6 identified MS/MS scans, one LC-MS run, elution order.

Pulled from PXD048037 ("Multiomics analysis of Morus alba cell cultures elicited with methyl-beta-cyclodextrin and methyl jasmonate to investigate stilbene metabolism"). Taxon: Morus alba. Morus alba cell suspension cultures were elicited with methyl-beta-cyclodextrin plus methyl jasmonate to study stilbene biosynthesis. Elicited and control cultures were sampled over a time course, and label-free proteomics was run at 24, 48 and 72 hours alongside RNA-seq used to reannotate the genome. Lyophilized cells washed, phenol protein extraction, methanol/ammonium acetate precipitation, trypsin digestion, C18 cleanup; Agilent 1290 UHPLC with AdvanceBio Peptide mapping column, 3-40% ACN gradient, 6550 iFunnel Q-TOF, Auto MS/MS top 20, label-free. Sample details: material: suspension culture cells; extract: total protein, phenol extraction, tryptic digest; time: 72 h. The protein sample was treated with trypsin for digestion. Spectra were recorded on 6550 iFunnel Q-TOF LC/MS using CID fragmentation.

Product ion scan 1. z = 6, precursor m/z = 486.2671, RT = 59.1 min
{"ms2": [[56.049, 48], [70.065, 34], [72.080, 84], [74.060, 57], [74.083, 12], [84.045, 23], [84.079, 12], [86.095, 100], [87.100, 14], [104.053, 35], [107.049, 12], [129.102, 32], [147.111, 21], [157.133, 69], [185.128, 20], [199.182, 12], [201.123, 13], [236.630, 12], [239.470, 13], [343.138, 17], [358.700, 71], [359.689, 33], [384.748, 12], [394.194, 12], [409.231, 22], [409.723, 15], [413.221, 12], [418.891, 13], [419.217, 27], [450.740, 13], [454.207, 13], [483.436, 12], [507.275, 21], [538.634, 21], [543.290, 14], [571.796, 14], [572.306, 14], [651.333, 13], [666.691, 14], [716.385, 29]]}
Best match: ALNDHHVLLEGTLLKPNMVTPGSEAKK
Match confidence: fairly confident
Assigned peaks: 70.065 = imm P | 72.080 = imm V | 74.060 = y1(2+) | 84.045 = imm E-H2O | 84.079 = imm K-NH3 | 86.095 = imm L/I | 87.100 = imm L/I 13C | 104.053 = imm M | 129.102 = y1-H2O | 147.111 = y1 | 157.133 = a2 | 185.128 = b2 | 201.123 = int VT | 239.470 = y7(3+) | 358.700 = y7(2+) | 394.194 = b7(2+) | 409.231 = y8(2+) | 450.740 = b8(2+) | 483.436 = p-NH3(6+) | 507.275 = b9(2+) | 571.796 = b10(2+) | 572.306 = y11-H2O(2+) | 716.385 = y7

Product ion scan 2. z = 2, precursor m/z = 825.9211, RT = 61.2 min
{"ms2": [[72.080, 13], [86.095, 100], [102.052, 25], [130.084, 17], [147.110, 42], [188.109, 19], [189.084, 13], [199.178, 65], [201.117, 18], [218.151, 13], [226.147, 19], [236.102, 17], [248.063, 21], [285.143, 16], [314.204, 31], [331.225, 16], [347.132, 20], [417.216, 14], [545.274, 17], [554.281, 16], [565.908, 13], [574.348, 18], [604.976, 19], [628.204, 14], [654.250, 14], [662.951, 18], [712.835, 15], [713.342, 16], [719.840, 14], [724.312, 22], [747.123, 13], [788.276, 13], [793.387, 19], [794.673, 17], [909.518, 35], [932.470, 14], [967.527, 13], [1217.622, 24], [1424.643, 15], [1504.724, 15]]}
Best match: ILSEEFGWDKDLAK
Match confidence: fairly confident
Assigned peaks: 86.095 = imm L/I | 130.084 = y1-NH3 | 147.110 = y1 | 199.178 = a2 | 218.151 = y2 | 314.204 = b3 | 331.225 = y3 | 554.281 = b5-H2O | 574.348 = y5 | 712.835 = y12(2+) | 713.342 = y12(2+) 13C | 932.470 = y8 | 1424.643 = y12 | 1504.724 = b13

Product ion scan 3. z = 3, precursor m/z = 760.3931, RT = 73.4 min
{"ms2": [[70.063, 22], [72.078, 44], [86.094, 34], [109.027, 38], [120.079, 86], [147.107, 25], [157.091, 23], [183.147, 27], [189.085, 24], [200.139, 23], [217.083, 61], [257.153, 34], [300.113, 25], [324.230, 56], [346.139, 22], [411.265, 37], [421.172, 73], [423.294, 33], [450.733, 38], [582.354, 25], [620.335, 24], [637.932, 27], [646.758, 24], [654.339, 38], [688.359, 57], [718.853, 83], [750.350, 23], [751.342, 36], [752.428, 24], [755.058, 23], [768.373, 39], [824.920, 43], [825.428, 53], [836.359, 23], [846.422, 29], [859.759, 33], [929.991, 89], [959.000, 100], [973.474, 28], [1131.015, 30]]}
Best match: DTFGPILVPSDKYWGAQTQR
Match confidence: fairly confident
Assigned peaks: 70.063 = imm P | 72.078 = imm V | 86.094 = imm L/I | 120.079 = imm F | 189.085 = a2 | 217.083 = b2 | 324.230 = int PIL | 346.139 = b3-H2O | 421.172 = b4 | 423.294 = int PILV | 688.359 = y18(3+) | 718.853 = y12(2+) | 768.373 = y13(2+) | 824.920 = y14(2+) | 825.428 = y14(2+) 13C | 846.422 = y7 | 929.991 = y16(2+)

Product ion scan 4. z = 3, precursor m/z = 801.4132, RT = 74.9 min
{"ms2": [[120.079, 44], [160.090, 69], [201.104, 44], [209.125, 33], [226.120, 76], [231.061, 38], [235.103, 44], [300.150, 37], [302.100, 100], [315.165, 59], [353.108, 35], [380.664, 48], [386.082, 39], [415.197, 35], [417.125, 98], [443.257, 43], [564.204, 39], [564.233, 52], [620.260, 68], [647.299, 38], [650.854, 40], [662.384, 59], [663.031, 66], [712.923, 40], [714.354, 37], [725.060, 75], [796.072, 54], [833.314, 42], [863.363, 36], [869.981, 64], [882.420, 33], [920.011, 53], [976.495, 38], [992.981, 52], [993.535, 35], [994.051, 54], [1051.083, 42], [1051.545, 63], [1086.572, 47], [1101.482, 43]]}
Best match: DDADFTWEVVKPLKWEKPQA
Match confidence: fairly confident
Assigned peaks: 120.079 = imm F | 231.061 = b2 | 302.100 = b3 | 315.165 = y3 | 415.197 = int WEV | 417.125 = b4 | 443.257 = y4 | 564.204 = b5 | 662.384 = y11(2+) | 833.314 = b7-H2O | 920.011 = y15(2+) | 993.535 = y16(2+) | 1086.572 = y18(2+)

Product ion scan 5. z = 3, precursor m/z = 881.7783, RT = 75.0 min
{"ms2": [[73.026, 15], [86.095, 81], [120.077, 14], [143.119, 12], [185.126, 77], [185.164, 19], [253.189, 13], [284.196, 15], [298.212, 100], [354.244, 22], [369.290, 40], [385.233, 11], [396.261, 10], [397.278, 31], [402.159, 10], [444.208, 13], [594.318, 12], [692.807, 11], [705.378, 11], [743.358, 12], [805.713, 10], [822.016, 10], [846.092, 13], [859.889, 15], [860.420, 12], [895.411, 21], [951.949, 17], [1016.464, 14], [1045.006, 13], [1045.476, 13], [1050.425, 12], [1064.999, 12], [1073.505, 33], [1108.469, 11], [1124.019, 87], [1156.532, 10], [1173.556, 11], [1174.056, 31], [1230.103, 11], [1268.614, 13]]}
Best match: LALVTGGEIASTFDNPESVKLGHC[Carbamidomethyl]K
Match confidence: fairly confident
Assigned peaks: 86.095 = imm L/I | 185.126 = b2 | 284.196 = int ALV | 298.212 = b3 | 397.278 = b4 | 444.208 = y3 | 859.889 = y15(2+) | 895.411 = y16(2+) | 951.949 = y17(2+) | 1016.464 = y18(2+) | 1045.006 = y19(2+) | 1064.999 = y20-NH3(2+) | 1073.505 = y20(2+) | 1124.019 = y21(2+) | 1173.556 = y22(2+) | 1230.103 = y23(2+) | 1268.614 = y11

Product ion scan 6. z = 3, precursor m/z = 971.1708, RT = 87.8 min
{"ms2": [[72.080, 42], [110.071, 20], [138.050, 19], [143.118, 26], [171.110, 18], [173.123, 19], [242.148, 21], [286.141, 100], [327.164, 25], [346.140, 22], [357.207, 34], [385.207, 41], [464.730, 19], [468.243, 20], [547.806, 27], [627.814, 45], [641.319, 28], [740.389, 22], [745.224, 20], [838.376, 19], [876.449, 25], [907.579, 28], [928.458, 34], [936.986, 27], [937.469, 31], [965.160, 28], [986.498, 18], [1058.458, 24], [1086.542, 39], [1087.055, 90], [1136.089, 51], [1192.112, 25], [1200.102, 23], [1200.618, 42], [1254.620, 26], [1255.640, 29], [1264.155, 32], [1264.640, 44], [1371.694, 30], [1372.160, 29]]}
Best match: GIDVQQVSLVINYDLPTQPENYLHR
Match confidence: fairly confident
Assigned peaks: 72.080 = imm V | 110.071 = imm H | 143.118 = a2 | 171.110 = b2 | 286.141 = b3 | 327.164 = int PTQ | 385.207 = b4 | 464.730 = y7(2+) | 627.814 = y10(2+) | 641.319 = b6 | 740.389 = b7 | 928.458 = y7 | 965.160 = p-H2O(3+) | 986.498 = y16(2+) | 1086.542 = y18(2+) | 1136.089 = y19(2+) | 1200.102 = y20(2+) | 1254.620 = y10 | 1255.640 = y21-NH3(2+) | 1264.155 = y21(2+)